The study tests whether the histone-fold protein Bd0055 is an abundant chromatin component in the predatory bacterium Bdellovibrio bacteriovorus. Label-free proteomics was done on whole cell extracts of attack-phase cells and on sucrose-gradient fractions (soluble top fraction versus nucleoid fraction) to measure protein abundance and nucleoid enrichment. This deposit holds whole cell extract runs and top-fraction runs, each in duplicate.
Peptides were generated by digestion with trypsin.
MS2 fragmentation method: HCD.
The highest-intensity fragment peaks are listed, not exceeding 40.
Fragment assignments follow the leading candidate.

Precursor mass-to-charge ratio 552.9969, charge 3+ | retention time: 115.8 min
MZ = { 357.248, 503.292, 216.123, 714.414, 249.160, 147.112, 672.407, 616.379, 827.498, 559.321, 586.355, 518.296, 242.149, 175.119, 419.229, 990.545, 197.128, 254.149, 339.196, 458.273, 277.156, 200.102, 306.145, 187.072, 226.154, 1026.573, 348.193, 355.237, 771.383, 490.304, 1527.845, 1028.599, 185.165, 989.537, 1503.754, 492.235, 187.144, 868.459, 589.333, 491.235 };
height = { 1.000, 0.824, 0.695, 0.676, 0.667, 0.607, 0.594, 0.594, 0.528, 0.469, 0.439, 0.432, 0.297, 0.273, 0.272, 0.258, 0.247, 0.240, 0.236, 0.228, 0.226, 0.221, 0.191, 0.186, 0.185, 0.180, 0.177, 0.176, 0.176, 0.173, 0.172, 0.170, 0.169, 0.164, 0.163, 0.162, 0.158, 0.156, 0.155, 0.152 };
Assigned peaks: 147.112 [y1+], 242.149 [int AAV], 249.160 [a2+], 277.156 [b2+], 306.145 [int YAA], 348.193 [b3+], 357.248 [y3+], 419.229 [b4+], 490.304 [a5+], 518.296 [b5+], 586.355 [y5+], 714.414 [y6+], 827.498 [y7+]
Likeliest peptide: IYAAVIAQIQTQPLK
Match probability: 99%
Molecular formula: C77H129N19O21
Error: +4.7 ppm
Bonds covered: 9 of 14
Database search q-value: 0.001
Source protein: Long-chain fatty-acid-CoA ligase (Bd3149, Q6MIK6)
Location: 277-291
Species: Bdellovibrio bacteriovorus